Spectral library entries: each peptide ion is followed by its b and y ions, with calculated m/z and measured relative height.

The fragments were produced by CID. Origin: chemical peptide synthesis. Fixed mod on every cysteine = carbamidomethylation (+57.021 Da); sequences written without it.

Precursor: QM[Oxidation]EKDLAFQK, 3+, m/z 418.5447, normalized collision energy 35
m=138.089 h=2 y2(2+)
m=147.113 h=80 y1
m=211.624 h=78 y3(2+)
m=247.142 h=136 y4(2+)
m=275.171 h=73 y2
m=276.101 h=189 b2
m=303.684 h=77 y5(2+)
m=324.637 h=60 b5(2+)
m=361.198 h=88 y6(2+)
m=381.179 h=124 b6(2+)
m=405.144 h=52 b3
m=416.697 h=1 b7(2+)
m=422.240 h=385 y3
m=425.245 h=70 y7(2+)
m=489.766 h=203 y8(2+)
m=490.231 h=203 b8(2+)
m=493.277 h=999 y4
m=533.239 h=51 b4
m=554.261 h=198 b9(2+)
m=563.284 h=69 y9(2+)
m=606.361 h=140 y5
m=648.266 h=38 b5
m=721.388 h=61 y6
m=761.350 h=13 b6
m=832.387 h=6 b7
m=849.483 h=4 y7
m=979.455 h=2 b8

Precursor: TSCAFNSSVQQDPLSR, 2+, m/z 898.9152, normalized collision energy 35
m=262.151 h=24 y2
m=349.118 h=16 b3
m=375.235 h=19 y3
m=420.155 h=50 b4
m=472.288 h=892 y4
m=515.270 h=1 y9(2+)
m=567.223 h=73 b5
m=587.315 h=478 y5
m=615.807 h=6 y11(2+)
m=681.266 h=107 b6
m=689.341 h=20 y12(2+)
m=715.373 h=399 y6
m=724.860 h=18 y13(2+)
m=768.298 h=95 b7
m=804.875 h=279 y14(2+)
m=843.432 h=999 y7
m=848.391 h=30 y15(2+)
m=855.330 h=51 b8
m=942.500 h=278 y8
m=954.399 h=175 b9
m=1029.532 h=467 y9
m=1082.457 h=147 b10
m=1116.564 h=487 y10
m=1210.516 h=243 b11
m=1230.607 h=486 y11
m=1325.543 h=578 b12
m=1377.676 h=221 y12
m=1422.595 h=8 b13
m=1448.713 h=114 y13
m=1535.679 h=93 b14
m=1622.712 h=70 b15

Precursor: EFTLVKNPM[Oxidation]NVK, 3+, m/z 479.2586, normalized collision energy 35
m=147.113 h=8 y1
m=246.181 h=3 y2
m=254.133 h=2 y4(2+)
m=277.118 h=25 b2
m=302.660 h=256 y5(2+)
m=360.224 h=102 y3
m=378.166 h=12 b3
m=416.732 h=4 b7(2+)
m=423.729 h=999 y7(2+)
m=473.263 h=753 y8(2+)
m=491.250 h=7 b4
m=507.260 h=3 y4
m=529.805 h=171 y9(2+)
m=580.329 h=180 y10(2+)
m=590.318 h=14 b5
m=604.312 h=73 y5
m=645.332 h=6 b11(2+)
m=653.863 h=10 y11(2+)
m=718.355 h=65 y6
m=718.413 h=65 b6
m=832.456 h=2 b7
m=846.450 h=1 y7

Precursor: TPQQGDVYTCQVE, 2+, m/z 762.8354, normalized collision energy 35
m=247.129 h=84 y2
m=327.166 h=10 b3
m=375.187 h=70 y3
m=455.225 h=60 b4
m=512.246 h=34 b5
m=535.218 h=251 y4
m=627.273 h=270 b6
m=636.266 h=648 y5
m=726.342 h=999 b7
m=799.329 h=784 y6
m=889.405 h=908 b8
m=898.398 h=155 y7
m=990.453 h=440 b9
m=1013.424 h=25 y8
m=1070.446 h=53 y9
m=1150.483 h=177 b10
m=1198.505 h=47 y10
m=1278.542 h=531 b11
m=1377.610 h=69 b12